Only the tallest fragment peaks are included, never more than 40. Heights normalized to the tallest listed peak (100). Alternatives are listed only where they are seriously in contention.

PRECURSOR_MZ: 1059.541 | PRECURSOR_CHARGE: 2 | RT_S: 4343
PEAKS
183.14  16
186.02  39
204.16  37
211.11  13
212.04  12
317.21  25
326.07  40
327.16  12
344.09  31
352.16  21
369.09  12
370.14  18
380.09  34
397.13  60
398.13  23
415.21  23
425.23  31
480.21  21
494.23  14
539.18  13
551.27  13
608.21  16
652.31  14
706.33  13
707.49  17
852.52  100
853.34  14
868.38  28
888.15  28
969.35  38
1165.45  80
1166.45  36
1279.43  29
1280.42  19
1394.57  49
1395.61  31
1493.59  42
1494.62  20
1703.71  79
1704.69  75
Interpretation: NAGTAPIVDNPVTSETAYIGK [0.99]
Bonds covered: 14 of 20
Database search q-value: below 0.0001
From protein: SLH domain-containing protein (HMPREF0389_01571, D6GTY1)
Residues: 221-241
Taxon: Filifactor alocis
Observed mass: 2117.067 Da
Fragment matches: 186.02: b2; 204.16: y2; 317.21: y3; 326.07: b4-H2O; 344.09: b4; 397.13: b5-H2O; 415.21: b5; 480.21: y4; 494.23: b6-H2O; 551.27: y5; 608.21: b7-NH3; 652.31: y6; 706.33: b8-H2O; 707.49: b8-NH3; 852.52: y16++; 868.38: y8; 888.15: y17++; 969.35: y9; 1165.45: y11; 1166.45: y11 M+1; 1279.43: y12; 1280.42: y12 M+1; 1394.57: y13; 1395.61: y13 M+1; 1493.59: y14; 1494.62: y14 M+1; 1703.71: y16; 1704.69: y16 M+1

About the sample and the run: The biological material was derived from Filifactor alocis. The proteins had been digested by trypsin. Instrument: Orbitrap Fusion, HCD. Fragment tolerance: 0.5 m/z.